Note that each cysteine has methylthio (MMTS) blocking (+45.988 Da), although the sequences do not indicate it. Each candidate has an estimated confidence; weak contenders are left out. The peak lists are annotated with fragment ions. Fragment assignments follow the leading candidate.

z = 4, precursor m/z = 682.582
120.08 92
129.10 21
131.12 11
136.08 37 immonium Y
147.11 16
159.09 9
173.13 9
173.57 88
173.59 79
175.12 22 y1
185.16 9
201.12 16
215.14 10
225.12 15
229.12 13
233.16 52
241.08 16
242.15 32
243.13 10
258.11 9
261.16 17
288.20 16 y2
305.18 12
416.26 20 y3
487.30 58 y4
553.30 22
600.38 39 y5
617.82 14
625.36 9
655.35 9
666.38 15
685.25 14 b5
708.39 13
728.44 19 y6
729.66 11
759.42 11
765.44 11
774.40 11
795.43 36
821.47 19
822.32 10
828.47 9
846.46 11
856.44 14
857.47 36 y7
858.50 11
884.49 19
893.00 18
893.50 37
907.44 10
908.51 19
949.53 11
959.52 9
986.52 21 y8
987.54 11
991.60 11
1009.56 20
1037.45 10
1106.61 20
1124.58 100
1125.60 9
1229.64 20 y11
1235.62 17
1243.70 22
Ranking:
* YCMQLAQIQEMIGSVEEQLAQLR [0.90]
Modifications: only the fixed ones
Molecular formula: C115H191N31O37S4
Bonds covered: 10 of 22
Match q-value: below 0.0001
Precursor neutral mass: 2726.299 Da
Residues the ladder does not order: Y1-L5, A6-I12, G13-V15
Probably mixed in: IQDTIEITGTFK (2+, m/z 683.37): y1 147.11, b2 242.15, y5 553.30, y6 666.38, y7 795.43, y8 908.51, y9 1009.56, y10 1124.58

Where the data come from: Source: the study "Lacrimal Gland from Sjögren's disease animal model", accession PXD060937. Taxonomy: Mus musculus. The study compares the lacrimal gland proteome of a mouse model of Sjögren's disease and aqueous-deficient dry eye with wild-type control mice. Lacrimal glands from 38-week-old male NOD-derived NOR/LtJ mice and age- and sex-matched BALB/c controls were analysed by label-free quantitative proteomics. Lacrimal glands lysed in 8 M urea buffer, sonicated; 200 µg protein digested with trypsin/Lys-C on S-Trap; nanoLC (C18, 120 min gradient) on Orbitrap Fusion, DDA top-20 HCD, label-free quantitation. Conditions of this sample: material: lacrimal gland; strain: NOR/LtJ (NOD-derived); health: Sjögren's disease model (dry eye); time: 38 weeks of age; extract: urea lysate, S-Trap tryptic digest. Digestion enzyme: trypsin. Instrument used: Orbitrap Fusion ETD. Fragmentation used: HCD.